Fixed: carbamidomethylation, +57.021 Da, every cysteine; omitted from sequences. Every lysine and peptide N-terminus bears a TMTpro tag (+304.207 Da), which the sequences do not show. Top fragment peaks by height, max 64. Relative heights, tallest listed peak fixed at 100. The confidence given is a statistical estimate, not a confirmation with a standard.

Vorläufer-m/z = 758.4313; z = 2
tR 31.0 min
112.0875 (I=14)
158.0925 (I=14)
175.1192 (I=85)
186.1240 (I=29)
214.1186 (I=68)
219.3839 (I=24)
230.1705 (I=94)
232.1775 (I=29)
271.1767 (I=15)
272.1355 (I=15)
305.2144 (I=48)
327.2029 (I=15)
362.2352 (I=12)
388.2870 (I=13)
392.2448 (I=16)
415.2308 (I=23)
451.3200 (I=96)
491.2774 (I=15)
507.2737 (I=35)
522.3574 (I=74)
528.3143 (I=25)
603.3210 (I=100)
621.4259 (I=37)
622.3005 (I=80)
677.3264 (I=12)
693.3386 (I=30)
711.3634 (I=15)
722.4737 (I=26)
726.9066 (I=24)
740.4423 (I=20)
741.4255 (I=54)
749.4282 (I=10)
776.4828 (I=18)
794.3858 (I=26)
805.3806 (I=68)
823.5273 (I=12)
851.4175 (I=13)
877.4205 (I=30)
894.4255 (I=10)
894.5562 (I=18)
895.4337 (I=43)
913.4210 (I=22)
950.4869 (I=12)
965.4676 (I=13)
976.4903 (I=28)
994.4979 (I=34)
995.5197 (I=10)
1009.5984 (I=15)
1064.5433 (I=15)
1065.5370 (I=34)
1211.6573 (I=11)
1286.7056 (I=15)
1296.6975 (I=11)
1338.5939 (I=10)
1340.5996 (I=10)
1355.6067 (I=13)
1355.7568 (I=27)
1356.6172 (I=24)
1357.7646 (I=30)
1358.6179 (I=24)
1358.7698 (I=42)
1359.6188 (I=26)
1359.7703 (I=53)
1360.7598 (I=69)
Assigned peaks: 451.3200 y1; 522.3574 y2; 621.4259 y3; 722.4737 y4; 823.5273 y5; 894.5562 y6; 392.2448 b1; 507.2737 b2; 622.3005 b3; 693.3386 b4; 794.3858 b5; 895.4337 b6; 994.4979 b7; 1065.5370 b8; 877.4205 b6-H2O; 976.4903 b7-H2O; 749.4282 p-H2O^2+; 305.2144 cleaved tag
Ranking:
  SDDATTVAK, 0.99
Mods: only the fixed ones | Mass error: +2.8 ppm | Share of listed intensity explained: 35% | Bonds covered: 8 of 8 | Observed mass: 1514.848 Da | Residues the ladder does not order: none

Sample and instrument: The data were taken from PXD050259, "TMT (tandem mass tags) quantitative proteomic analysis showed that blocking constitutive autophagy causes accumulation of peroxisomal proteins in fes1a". The specimen is from Arabidopsis thaliana. The sample: material: seedlings; medium: MS solid medium. The peptides come from proteins digested with trypsin. Fragmentation by HCD; spectra measured on Q Exactive HF.